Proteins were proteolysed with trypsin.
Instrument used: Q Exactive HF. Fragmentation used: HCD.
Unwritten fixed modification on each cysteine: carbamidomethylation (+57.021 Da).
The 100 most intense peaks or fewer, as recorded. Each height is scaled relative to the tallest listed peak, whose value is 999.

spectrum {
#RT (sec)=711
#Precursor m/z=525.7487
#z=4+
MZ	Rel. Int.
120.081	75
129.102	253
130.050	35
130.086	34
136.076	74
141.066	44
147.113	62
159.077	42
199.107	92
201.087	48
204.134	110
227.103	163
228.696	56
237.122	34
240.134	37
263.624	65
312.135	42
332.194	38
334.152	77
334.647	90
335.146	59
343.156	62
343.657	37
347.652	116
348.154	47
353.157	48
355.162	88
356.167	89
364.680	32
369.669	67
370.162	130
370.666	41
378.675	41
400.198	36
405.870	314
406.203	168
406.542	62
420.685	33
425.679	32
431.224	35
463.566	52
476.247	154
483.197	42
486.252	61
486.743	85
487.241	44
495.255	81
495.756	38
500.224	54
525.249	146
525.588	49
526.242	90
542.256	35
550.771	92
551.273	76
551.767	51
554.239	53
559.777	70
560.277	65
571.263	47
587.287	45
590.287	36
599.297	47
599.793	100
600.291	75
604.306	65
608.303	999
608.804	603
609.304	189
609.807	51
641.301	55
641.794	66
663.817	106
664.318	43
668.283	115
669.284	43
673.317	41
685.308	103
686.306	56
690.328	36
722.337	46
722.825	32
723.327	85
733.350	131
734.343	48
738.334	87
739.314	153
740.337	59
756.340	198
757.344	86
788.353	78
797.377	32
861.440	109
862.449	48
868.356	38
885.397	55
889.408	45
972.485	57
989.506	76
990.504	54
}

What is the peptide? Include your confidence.
QSHFANAEPEQKEQGSQGK
Conf.: 0.99

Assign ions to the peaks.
{"120.081": "imm. F", "129.102": "y1-H2O", "130.086": "y1-NH3", "147.113": "y1", "199.107": "internal-EP-CO", "201.087": "internal-AE", "204.134": "y2", "227.103": "internal-EP", "332.194": "y3", "334.152": "b6-H2O^2", "334.647": "b6-NH3^2", "335.146": "b6-NH3^2 isotope", "343.156": "b6^2", "343.657": "b6^2 isotope", "353.157": "b3", "355.162": "internal-PEQ", "369.669": "b7-H2O^2", "370.162": "b7-NH3^2", "370.666": "b7-NH3^2 isotope", "378.675": "b7^2", "405.870": "y11^3", "406.203": "y11^3 isotope", "431.224": "y8^2", "476.247": "y5", "483.197": "b4-NH3", "486.252": "y9-H2O^2", "486.743": "y9-NH3^2", "487.241": "y9-NH3^2 isotope", "495.255": "y9^2", "495.756": "y9^2 isotope", "500.224": "b4", "542.256": "b14^3", "550.771": "y10-H2O^2", "551.273": "y10-H2O^2 isotope", "554.239": "b5-NH3", "559.777": "y10^2", "560.277": "y10^2 isotope", "571.263": "b5", "599.297": "y11-H2O^2", "599.793": "y11-NH3^2", "600.291": "y11-NH3^2 isotope", "604.306": "y6", "608.303": "y11^2", "608.804": "y11^2 isotope", "609.304": "y11^2 2nd isotope", "609.807": "y11^2 3rd isotope", "663.817": "y12-H2O^2", "664.318": "y12-H2O^2 isotope", "668.283": "b6-NH3", "669.284": "b6-NH3 isotope", "685.308": "b6", "686.306": "b6 isotope", "733.350": "y7", "738.334": "b7-H2O", "739.314": "b7-NH3", "740.337": "b13-NH3^2", "756.340": "b7", "757.344": "b7 isotope", "861.440": "y8", "862.449": "y8 isotope", "868.356": "b8-NH3", "885.397": "b8", "972.485": "y9-NH3", "989.506": "y9", "990.504": "y9 isotope"}

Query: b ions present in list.
b3, b4, b5, b6, b7, b8 and b14.

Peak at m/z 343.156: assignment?
The ion at m/z 343.156 is b6^2, corresponding to the first 6 residues (QSHFAN), charge 2+.